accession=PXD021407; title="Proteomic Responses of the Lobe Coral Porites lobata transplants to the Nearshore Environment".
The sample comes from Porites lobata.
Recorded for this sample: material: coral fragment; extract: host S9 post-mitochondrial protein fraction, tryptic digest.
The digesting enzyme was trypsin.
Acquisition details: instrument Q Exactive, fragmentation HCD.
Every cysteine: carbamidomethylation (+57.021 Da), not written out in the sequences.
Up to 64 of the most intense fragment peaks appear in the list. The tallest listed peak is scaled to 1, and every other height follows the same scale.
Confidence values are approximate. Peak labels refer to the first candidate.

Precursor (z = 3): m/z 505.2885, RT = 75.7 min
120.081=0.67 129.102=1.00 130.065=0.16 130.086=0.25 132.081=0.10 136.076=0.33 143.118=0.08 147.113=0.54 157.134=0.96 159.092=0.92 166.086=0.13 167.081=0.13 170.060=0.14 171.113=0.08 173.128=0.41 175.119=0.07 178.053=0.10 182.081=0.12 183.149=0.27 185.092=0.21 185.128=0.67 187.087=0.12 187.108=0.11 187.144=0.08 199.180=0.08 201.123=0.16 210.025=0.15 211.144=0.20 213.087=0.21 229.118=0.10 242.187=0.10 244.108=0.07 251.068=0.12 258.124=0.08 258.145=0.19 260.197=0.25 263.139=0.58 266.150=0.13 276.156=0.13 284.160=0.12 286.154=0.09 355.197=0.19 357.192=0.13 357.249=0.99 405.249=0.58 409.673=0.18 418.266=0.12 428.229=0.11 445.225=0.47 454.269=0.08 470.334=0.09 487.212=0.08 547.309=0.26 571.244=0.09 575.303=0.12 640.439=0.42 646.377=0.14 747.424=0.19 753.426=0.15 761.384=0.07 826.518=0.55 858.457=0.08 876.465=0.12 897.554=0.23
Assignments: 147.113 is y1+ +K | 260.197 is y2+ +L | 418.266 is y4+ +SA | 547.309 is y5+ +E | 646.377 is y6+ +V | 747.424 is y7+ +T | 876.465 is y8+ +E | 185.128 is b2+ +IA | 129.102 is y1-H2O+ | 130.086 is y1-NH3+ | 242.187 is y2-H2O+ | 201.123 is y4-NH3++ | 858.457 is y8-H2O+ | 157.134 is a2+ | 258.145 is internal-SVA | 266.150 is internal-PSV-H2O | 284.160 is internal-PSV | 355.197 is internal-APSV | 454.269 is internal-PSVAV
Suggested sequence: IAPSVAVETVESALK, 99%
Calculated monoisotopic mass: 1512.8399 Da
Precursor error: +2.5 ppm
Explained intensity: 35%
Bond coverage: 8 of 14
Protein match: carbamoyl-phosphate synthase (ammonia) (PLOB_00015111, A0ABN8R4X2)
Position in protein: 549-563
Protein's organism: Porites lobata
Looks chimeric with: IAWGLIPIK (2+, m/z 505.82): 357.249 is y3+ | 428.229 is b4+ | 470.334 is y4+ | 640.439 is y6+ | 826.518 is y7+ | 897.554 is y8+